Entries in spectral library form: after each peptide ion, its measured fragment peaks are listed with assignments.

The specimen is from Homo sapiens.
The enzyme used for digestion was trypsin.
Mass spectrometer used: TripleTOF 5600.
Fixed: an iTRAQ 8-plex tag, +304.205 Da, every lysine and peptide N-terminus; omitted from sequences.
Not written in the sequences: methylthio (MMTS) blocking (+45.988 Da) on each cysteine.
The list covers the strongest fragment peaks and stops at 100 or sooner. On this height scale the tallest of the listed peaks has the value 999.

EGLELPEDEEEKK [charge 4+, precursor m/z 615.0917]
```text
102.055 | 38 "immonium E"
139.086 | 38
141.097 | 45
143.105 | 122
145.105 | 98
147.107 | 78
149.120 | 16
159.105 | 28
161.112 | 31
163.111 | 21
171.114 | 23 "internal GL"
188.110 | 23
199.108 | 106 "internal PE-CO"
201.181 | 330
203.185 | 85
205.191 | 39
213.084 | 14
217.633 | 14
219.193 | 169
221.195 | 56
223.202 | 31
227.101 | 87 "internal PE"
241.079 | 14 "internal EE-H2O"
245.079 | 24
259.089 | 23 "internal EE"
270.142 | 18
298.163 | 16
300.151 | 19
304.223 | 19
305.215 | 53
311.117 | 14
342.129 | 76 "internal PED"
356.100 | 16
367.203 | 14
388.273 | 23
406.258 | 17 "a1"
418.294 | 31
424.279 | 16
434.254 | 170 "b1"
442.309 | 33 "y2++"
451.317 | 174 "y1"
452.279 | 42
471.175 | 18
490.283 | 21
491.274 | 377 "b2"
506.830 | 21 "y3++"
551.327 | 16
571.354 | 28 "y4++"
576.361 | 118 "a3"
579.409 | 19
600.218 | 14 "internal PEDEE"
603.353 | 24
604.360 | 289 "b3"
635.873 | 23 "y5++"
650.410 | 19
665.450 | 14
704.403 | 14
705.403 | 120 "a4"
732.370 | 20
732.424 | 32
733.397 | 999 "b4"
735.395 | 26
757.419 | 20
757.919 | 38 "y7++"
778.491 | 23
779.464 | 12
805.928 | 26
807.459 | 16
818.487 | 29 "a5"
828.518 | 12
845.496 | 12
846.485 | 187 "b5"
847.541 | 21
924.538 | 28
925.566 | 57
1161.589 | 16
1210.635 | 14
1307.644 | 21
1307.725 | 17
1385.780 | 87 "y6"
1393.729 | 12
1496.811 | 12 "y7-H2O"
1611.871 | 183 "y8"
1611.877 | 117
```
ID confidence: 0.99

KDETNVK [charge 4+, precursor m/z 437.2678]
```text
101.089 | 28
102.055 | 31 "immonium E"
102.088 | 38
110.071 | 135
112.080 | 41
128.062 | 28
129.100 | 39
130.079 | 102
132.073 | 47
139.087 | 100
140.075 | 43
141.097 | 223
143.102 | 366
144.100 | 36
145.104 | 390
147.110 | 218
149.118 | 89
152.608 | 43
153.109 | 391
157.098 | 89
158.085 | 125
159.105 | 135
160.089 | 95
161.111 | 174
162.095 | 80
163.108 | 227
165.119 | 69
166.100 | 31
167.083 | 31
169.100 | 41
170.099 | 71
175.118 | 71
185.090 | 41
186.122 | 41
186.153 | 38
187.128 | 61
188.111 | 41
188.150 | 99
190.154 | 30
195.077 | 33
200.179 | 33
201.183 | 999
203.184 | 329
205.193 | 205
213.089 | 41
215.124 | 69
216.101 | 41
217.083 | 37
219.194 | 397
221.196 | 157
223.202 | 107
245.079 | 67
266.157 | 28
286.177 | 28
303.210 | 28
304.222 | 71
305.210 | 197 "tag ion"
322.237 | 74
323.226 | 89
355.266 | 31
362.247 | 41
368.754 | 46
369.260 | 287 "b1++"
388.277 | 92
426.275 | 99
426.773 | 378 "b2++"
433.303 | 35 "y1-H2O"
440.276 | 59
450.310 | 102
451.316 | 949 "y1"
462.297 | 42
480.651 | 38
490.791 | 46
491.294 | 168 "b3++"
504.306 | 30
519.325 | 34
530.328 | 33
541.817 | 43 "b4++"
548.344 | 87
550.385 | 145 "y2"
573.361 | 34
576.336 | 48
584.367 | 36
598.342 | 48
598.839 | 238 "b5++"
647.400 | 38 "y3-NH3"
648.391 | 50
664.426 | 35 "y3"
677.404 | 38
703.414 | 41
708.435 | 43
763.396 | 31
892.464 | 51
1064.612 | 58 "b4-H2O"
1149.705 | 34
1178.652 | 31 "b5-H2O"
1306.847 | 66
1311.827 | 46
1582.997 | 42
1744.125 | 321
```
ID confidence: 0.99

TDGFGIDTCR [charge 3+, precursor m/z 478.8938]
```text
102.054 | 170
136.078 | 506
139.088 | 206
141.096 | 472
143.118 | 481
145.107 | 319
147.111 | 394
149.117 | 131
153.109 | 566
158.097 | 394
161.113 | 131
162.107 | 112
163.108 | 131
171.077 | 131
171.110 | 150
175.120 | 583 "y1"
177.104 | 112
183.150 | 127
189.090 | 131
199.073 | 169
201.184 | 778
203.188 | 476
205.195 | 131
212.106 | 112
215.128 | 169
217.083 | 150
219.199 | 394
221.197 | 294
223.114 | 119
227.114 | 187
229.126 | 147
243.128 | 131
274.111 | 128
283.144 | 151
286.143 | 113
288.207 | 376
304.229 | 151
305.214 | 340 "tag ion"
307.097 | 131
360.252 | 191
362.236 | 246
388.242 | 341
404.276 | 132
406.270 | 150
408.137 | 112 "y3-NH3"
418.299 | 187
419.253 | 495
420.238 | 272
425.167 | 907 "y3"
434.260 | 112
440.316 | 114
451.319 | 802
452.287 | 455
462.308 | 112
473.308 | 156
475.314 | 119
490.296 | 676
508.332 | 136
521.286 | 376 "b2"
531.382 | 131
534.332 | 115
539.317 | 150
540.191 | 999 "y4"
548.368 | 230
560.295 | 112 "b3-H2O"
565.382 | 151
574.404 | 94
578.304 | 846 "b3"
579.348 | 131
588.321 | 225
605.385 | 131
649.414 | 94
653.269 | 207 "y5"
661.395 | 94
678.451 | 94
697.385 | 112 "a4"
701.408 | 114
710.297 | 608 "y6"
725.373 | 92 "b4"
764.398 | 114 "b5-H2O"
775.454 | 131
782.402 | 412 "b5"
783.432 | 56
795.476 | 75
801.436 | 75
819.454 | 37
849.457 | 94
857.346 | 75
869.458 | 75
870.416 | 37
886.474 | 37
914.367 | 37
930.478 | 37
976.516 | 37
1202.634 | 19
1242.710 | 19
1320.818 | 19
1355.522 | 19
1415.378 | 20
```
ID confidence: 0.98